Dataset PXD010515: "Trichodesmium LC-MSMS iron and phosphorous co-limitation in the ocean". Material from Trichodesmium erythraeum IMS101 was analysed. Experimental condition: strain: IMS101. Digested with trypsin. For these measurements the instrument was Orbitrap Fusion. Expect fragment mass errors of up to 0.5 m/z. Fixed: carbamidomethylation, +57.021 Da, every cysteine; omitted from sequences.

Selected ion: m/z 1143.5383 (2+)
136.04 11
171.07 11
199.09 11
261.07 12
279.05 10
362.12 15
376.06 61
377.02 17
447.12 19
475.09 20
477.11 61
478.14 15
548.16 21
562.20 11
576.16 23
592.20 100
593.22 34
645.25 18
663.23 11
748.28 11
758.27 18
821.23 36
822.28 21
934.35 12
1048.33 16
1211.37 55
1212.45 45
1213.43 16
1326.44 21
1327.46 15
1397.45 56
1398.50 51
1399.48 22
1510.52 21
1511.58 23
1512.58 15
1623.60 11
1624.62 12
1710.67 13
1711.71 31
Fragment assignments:
592.20,y5
477.11,b4
1397.45,y13
1211.37,y11
1398.50,y13 13C
1212.45,y11 13C
821.23,y8
593.22,y5 13C
576.16,b5
1511.58,y14 13C
1326.44,y12
822.28,y8 13C
1510.52,y14
548.16,a5
758.27,b7-H2O
645.25,b6-H2O
1048.33,y10
362.12,b3
1327.46,y12 13C
478.14,b4 13C
1710.67,y16
934.35,y9
1624.62,y15 13C
199.09,b2
136.04,Y immonium
171.07,a2
663.23,b6
1623.60,y15
748.28,a7
Possible sequences: {"TPYDVSLIADYNIGGDGWSSR": "firm, 99%"}
Chemical formula: C101H148N26O35
Explained intensity: 77%
Organism: Trichodesmium erythraeum
Observed mass: 2285.062 Da
Residues the ladder does not order: T1-P2, G14-D16, G17-R21